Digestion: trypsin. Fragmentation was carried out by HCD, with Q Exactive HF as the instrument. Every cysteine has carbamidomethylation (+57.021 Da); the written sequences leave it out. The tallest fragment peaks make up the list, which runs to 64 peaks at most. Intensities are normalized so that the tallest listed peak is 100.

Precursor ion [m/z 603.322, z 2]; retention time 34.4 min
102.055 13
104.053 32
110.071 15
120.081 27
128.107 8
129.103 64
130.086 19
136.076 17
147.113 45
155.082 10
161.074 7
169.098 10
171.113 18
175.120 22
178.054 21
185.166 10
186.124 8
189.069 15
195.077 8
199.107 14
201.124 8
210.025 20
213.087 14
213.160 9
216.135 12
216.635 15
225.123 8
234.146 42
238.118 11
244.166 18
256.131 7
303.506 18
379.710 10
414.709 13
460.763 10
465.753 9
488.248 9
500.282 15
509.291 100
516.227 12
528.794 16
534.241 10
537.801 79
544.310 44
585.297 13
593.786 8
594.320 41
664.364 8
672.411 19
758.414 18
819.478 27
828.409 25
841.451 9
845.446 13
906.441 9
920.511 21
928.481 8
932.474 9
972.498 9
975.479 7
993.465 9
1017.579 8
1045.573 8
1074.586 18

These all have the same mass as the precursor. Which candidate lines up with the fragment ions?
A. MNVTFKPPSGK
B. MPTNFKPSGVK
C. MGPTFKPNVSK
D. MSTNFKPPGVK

The answer is MGPTFKPNVSK, option C. The matched b and y ions number 3 for A, 3 for B, 14 for C and 3 for D.

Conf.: very high, 99%
What each peak is:
m/z 509.291: y9 2+
m/z 537.801: y10 2+
m/z 129.103: y1-H2O
m/z 147.113: y1
m/z 544.310: y5
m/z 234.146: y2
m/z 594.320: precursor-H2O 2+
m/z 104.053: imm(M)
m/z 120.081: imm(F)
m/z 819.478: y7
m/z 920.511: y8
m/z 672.411: y6
m/z 130.086: y1-NH3
m/z 171.113: internal PT-CO
m/z 1074.586: y10
m/z 528.794: y10-H2O 2+
m/z 500.282: y9-H2O 2+
m/z 189.069: b2
m/z 199.107: internal PT
m/z 516.227: b5-H2O
m/z 216.135: y2-H2O
m/z 238.118: internal GPT-H2O
m/z 534.241: b5
m/z 460.763: y8 2+
m/z 155.082: internal GP
m/z 972.498: b9
m/z 1017.579: y9
m/z 161.074: a2
m/z 256.131: internal GPT